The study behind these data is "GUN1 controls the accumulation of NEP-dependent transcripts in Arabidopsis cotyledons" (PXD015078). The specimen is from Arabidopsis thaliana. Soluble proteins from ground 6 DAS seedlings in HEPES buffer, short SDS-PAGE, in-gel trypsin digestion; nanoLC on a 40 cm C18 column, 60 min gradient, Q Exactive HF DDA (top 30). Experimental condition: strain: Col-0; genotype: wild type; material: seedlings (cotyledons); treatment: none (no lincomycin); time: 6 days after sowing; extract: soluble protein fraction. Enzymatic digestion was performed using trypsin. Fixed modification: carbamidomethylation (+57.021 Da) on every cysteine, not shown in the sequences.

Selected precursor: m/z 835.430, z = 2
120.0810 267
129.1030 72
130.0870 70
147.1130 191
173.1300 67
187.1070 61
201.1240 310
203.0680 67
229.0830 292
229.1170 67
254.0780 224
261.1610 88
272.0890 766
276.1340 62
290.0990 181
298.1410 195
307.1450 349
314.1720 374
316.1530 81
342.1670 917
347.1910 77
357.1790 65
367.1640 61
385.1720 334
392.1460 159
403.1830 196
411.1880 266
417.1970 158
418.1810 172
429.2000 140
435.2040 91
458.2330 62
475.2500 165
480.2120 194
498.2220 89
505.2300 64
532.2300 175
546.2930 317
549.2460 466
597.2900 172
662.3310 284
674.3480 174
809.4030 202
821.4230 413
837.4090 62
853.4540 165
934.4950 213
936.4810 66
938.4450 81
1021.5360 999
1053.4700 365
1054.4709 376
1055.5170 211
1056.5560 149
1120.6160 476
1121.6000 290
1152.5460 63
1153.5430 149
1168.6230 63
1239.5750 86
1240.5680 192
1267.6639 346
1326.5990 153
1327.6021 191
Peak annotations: 1021.5360 y9, 272.0890 b3-18, 1120.6160 y10, 821.4230 y7, 1267.6639 y11, 385.1720 b4-18, 546.2930 y5, 120.0810 imm(F), 934.4950 y8, 403.1830 b4, 147.1130 y1, 290.0990 b3, 532.2300 b5-18, 674.3480 y6, 475.2500 y4, 347.1910 y3, 129.1030 y1-18, 130.0870 y1-17, 203.0680 b2, 458.2330 y4-17
ID: DSSLFVSIFQAQAEK
Match probability: 99%
Mods: none | Calculated monoisotopic mass: 1668.8359 Da | Intensity explained: 40% | Bonds covered: 12 of 14 | Neutral mass: 1668.845 Da